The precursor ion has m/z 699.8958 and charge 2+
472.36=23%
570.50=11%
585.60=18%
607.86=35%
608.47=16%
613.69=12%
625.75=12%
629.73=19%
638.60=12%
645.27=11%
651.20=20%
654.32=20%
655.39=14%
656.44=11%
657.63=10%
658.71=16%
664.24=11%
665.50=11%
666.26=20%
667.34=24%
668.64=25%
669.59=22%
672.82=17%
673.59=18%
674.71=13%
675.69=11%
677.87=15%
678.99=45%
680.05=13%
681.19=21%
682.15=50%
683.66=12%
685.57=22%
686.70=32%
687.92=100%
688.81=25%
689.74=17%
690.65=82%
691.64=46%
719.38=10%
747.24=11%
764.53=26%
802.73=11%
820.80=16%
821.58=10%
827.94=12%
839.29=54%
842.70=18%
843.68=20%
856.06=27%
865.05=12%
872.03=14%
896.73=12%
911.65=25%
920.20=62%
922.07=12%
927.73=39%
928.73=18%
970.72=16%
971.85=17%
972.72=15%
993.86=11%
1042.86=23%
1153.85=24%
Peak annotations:
472.36: y4
585.60: y5 +L
842.70: y7 +EK
971.85: y8 +E
1042.86: y9 +A
607.86: y11²⁺ +TA
686.70: b7
927.73: b9 +KL
1153.85: b11 +PE
690.65: precursor-H2O²⁺
928.73: b9 M+1
Match: ALTAAEEKLPEVK [almost certain]
Modified residues: none
Elemental formula: C62H107N15O21
Calculated monoisotopic mass: 1397.7766 Da
Precursor mass error: +0.3 ppm
Explained intensity: 23%
Bonds covered: 8 of 12
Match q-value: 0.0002
Source protein: 60S ribosomal protein L13a (SELMODRAFT_166650, D8QZG6)
Location: 186-198
Taxon: Selaginella moellendorffii
Precursor neutral mass: 1397.777 Da
Residues whose order the peaks leave open: A1-L2, T3-A4, P10-E11, V12-K13

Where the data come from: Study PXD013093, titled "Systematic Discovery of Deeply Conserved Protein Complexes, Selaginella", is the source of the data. The sample was sourced from Selaginella moellendorffii. The sample: run type: fraction series; material: green tissue; extract: native protein extract, size exclusion chromatography; fraction: SEC fraction 05. Proteins were cut into peptides with trypsin. The experiment used Orbitrap Fusion Lumos as its mass spectrometer. The fragment scans are low resolution (about ±0.5 m/z).